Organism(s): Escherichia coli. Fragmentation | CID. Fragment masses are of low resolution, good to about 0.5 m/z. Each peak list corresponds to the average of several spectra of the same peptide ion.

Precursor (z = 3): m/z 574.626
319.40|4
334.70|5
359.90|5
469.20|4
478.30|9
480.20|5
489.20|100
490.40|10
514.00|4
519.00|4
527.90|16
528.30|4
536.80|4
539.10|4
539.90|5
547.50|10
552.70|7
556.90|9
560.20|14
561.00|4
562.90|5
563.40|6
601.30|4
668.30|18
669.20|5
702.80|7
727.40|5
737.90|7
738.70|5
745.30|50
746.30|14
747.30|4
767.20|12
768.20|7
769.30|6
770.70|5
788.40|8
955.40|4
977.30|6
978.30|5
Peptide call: GKPM(ox)DTVPLVM(ox)MAATK [60%]; else GKPM(ox)DTVPLVMM(ox)AATK [35%]
From protein: L-arabinose-binding periplasmic protein (araF, P02924)
Assignments under the best match: y9²⁺ at 489.20; b7 at 745.30; y6 at 668.30; b10²⁺ at 527.90; b7 M+1 at 746.30; y7 at 767.20; b9²⁺ at 478.30; b15²⁺ at 788.40; y7 M+1 at 768.20; b14²⁺ at 737.90; y9 at 977.30; y6²⁺ at 334.70; y6 M+1 at 669.20; b9 at 955.40; b11²⁺ at 601.30